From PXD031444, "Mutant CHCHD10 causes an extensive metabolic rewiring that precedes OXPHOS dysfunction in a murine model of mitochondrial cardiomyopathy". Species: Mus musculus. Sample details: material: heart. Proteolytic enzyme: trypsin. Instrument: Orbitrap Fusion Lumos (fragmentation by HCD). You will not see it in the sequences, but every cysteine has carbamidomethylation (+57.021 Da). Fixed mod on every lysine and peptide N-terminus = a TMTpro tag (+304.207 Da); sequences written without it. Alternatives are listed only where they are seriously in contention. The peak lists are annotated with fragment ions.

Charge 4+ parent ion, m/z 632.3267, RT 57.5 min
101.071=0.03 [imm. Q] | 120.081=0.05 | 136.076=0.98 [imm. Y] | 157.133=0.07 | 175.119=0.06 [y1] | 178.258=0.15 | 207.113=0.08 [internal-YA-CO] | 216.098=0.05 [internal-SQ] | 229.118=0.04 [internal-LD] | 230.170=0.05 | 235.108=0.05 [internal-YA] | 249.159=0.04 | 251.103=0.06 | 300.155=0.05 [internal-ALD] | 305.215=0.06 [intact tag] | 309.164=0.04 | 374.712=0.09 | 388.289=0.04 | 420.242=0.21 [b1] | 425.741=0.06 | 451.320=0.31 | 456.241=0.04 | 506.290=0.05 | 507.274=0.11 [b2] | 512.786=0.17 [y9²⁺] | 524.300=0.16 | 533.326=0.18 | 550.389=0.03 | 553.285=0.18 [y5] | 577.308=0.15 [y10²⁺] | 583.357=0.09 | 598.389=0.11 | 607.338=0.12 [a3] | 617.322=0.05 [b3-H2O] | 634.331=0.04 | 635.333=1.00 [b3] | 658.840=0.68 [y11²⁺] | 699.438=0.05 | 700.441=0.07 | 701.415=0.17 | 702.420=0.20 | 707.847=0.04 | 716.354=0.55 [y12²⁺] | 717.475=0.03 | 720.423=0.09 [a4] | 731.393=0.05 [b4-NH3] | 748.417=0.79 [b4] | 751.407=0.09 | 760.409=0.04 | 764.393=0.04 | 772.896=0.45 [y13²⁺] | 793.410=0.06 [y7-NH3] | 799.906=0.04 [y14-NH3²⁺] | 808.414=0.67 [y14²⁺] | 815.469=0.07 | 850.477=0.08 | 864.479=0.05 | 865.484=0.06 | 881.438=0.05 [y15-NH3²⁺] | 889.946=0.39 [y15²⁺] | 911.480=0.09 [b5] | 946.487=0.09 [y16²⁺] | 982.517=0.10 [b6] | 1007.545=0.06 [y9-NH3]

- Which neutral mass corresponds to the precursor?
  Subtract 1.00728 from the m/z and multiply the result by 4: 2525.278 Da.

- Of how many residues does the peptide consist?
  A total of 19 residues.

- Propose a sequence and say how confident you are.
  DSQLYALDYETLTRPHSGR
Reliability: confident
Also possible: none in contention

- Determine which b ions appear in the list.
  b1, b2, b3, b4, b5 and b6.

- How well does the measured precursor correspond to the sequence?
  The theoretical m/z is 632.3282, which gives an error of -2.3 ppm.

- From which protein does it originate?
  Small ribosomal subunit protein mS34 (Mrps34, Q9JIK9), residues 30 to 48.

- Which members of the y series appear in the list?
  y1, y5, y9, y10, y11, y12, y13, y14, y15 and y16.